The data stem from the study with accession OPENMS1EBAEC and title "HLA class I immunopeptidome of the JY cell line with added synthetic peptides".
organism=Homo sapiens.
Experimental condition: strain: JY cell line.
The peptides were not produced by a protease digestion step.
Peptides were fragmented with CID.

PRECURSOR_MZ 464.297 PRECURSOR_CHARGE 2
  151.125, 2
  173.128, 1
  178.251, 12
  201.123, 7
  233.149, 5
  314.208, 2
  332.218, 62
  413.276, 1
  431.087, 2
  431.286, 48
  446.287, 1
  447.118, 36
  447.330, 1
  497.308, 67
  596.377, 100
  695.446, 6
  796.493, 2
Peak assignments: 233.149 y2 +TL; 332.218 y3 +V; 431.286 y4 +V; 497.308 b5; 596.377 b6 +V; 695.446 b7 +V; 796.493 b8 +T; 314.208 y3-H2O; 413.276 y4-H2O; 173.128 int VT-CO; 201.123 int VT
Proposed peptides:
1. ALQALVVTL (80%)
2. GNVLIVVTI (10%)
3. GNLVIVVTL (5%)
Different peptides fit this precursor.